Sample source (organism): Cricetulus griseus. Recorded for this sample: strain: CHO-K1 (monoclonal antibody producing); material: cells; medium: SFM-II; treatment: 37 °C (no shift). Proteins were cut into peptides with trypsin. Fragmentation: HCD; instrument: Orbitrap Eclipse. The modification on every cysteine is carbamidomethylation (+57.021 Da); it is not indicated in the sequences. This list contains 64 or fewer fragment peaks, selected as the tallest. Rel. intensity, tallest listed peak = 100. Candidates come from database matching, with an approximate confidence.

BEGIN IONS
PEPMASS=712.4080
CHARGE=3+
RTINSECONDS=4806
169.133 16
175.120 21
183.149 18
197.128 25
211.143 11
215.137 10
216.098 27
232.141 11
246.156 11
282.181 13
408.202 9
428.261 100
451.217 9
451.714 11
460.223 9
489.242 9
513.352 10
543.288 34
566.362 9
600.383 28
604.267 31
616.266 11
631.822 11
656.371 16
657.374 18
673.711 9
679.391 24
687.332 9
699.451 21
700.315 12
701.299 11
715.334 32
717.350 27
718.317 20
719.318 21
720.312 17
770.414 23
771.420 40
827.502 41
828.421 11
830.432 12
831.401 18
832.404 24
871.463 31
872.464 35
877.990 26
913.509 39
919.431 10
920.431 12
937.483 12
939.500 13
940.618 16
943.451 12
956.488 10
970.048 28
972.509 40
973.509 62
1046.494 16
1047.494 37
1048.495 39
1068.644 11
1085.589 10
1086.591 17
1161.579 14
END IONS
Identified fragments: 175.12 (y1) | 513.35 (y4) | 600.38 (y5) | 699.45 (y6) | 827.50 (y7) | 1068.64 (y9) | 877.99 (y15 2+) | 913.51 (y16 2+) | 970.05 (y17 2+) | 679.39 (y18 3+) | 197.13 (b2) | 939.50 (b9) | 169.13 (a2) | 282.18 (int(PLA))
Putative peptide: VPLATITDQQQLQVSPLKR
Confidence in the match: 99%
Mods: none
Molecular formula: C94H163N27O29
Calculated monoisotopic mass: 2134.2110 Da
Share of listed intensity explained: 24%
Cleavages seen: 11 of 18
Protein: Ribonucleoside-diphosphate reductase subunit M2 (Rrm2, G3I2K8)
Observed mass: 2134.202 Da
Likely interfering peptide: KACADATLSQITTNIDPVGR (3+), giving 232.14 (y2) | 428.26 (y4) | 543.29 (y5) | 656.37 (y6) | 718.32 (b7) | 770.41 (y7) | 831.40 (b8) | 871.46 (y8) | 972.51 (y9) | 1046.49 (b10) | 1085.59 (y10)